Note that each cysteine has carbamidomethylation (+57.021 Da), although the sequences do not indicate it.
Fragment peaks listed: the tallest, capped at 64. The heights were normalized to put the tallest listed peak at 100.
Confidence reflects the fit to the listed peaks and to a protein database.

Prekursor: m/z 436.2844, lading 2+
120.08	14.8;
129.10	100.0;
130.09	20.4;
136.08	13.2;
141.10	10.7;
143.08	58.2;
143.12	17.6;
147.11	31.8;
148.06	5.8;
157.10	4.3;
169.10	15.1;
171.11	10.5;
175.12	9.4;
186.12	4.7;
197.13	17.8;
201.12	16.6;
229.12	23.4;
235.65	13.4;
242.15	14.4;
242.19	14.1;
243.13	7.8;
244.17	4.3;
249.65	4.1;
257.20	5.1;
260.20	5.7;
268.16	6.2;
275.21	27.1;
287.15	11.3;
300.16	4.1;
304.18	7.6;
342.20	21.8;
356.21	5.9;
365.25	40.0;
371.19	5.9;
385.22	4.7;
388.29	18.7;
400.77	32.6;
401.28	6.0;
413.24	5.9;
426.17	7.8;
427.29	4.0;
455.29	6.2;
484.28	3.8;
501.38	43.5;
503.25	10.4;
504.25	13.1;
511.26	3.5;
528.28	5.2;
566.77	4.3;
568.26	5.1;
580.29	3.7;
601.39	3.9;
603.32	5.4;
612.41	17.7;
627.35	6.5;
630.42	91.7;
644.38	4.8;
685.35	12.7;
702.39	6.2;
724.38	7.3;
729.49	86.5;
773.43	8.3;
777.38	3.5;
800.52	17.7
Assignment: AAVELIKK 0.50; alternatively AAVELLKK 0.50
Precursor neutral mass: 870.554 Da
Explained peaks (top candidate): 147.11 y1 +K, 275.21 y2 +K, 388.29 y3 +I, 501.38 y4 +L, 630.42 y5 +E, 729.49 y6 +V, 365.25 y6++, 800.52 y7 +A, 400.77 y7++, 143.08 b2 +AA, 242.15 b3 +V, 371.19 b4 +E, 484.28 b5 +L, 129.10 y1-H2O, 130.09 y1-NH3, 257.20 y2-H2O, 612.41 y5-H2O, 143.12 internal-AV-CO, 171.11 internal-AV, 201.12 internal-VE-CO, 229.12 internal-VE, 242.19 internal-IK, 243.13 internal-EL, 300.16 internal-AVE, 342.20 internal-VEL, 413.24 internal-AVEL, 455.29 internal-VELI

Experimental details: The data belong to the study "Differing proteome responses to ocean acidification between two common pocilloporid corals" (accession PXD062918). The sample under study is from Stylophora pistillata. Tissue lysed in 5% SDS buffer with grinding and sonication, reduced (DTT), alkylated (IAA), ethanol-precipitated, digested with trypsin, C18 SPE desalted; label-free LC-MS/MS on Q Exactive HF (P. damicornis) and Orbitrap Fusion Lumos. Sample details: material: whole body tissue; treatment: seawater pCO2 ~940 ppm; time: 62 days; medium: seawater at 28 C; method: Q Exactive HF, label-free. Peptides were generated by digestion with trypsin. Ion dissociation was performed by HCD.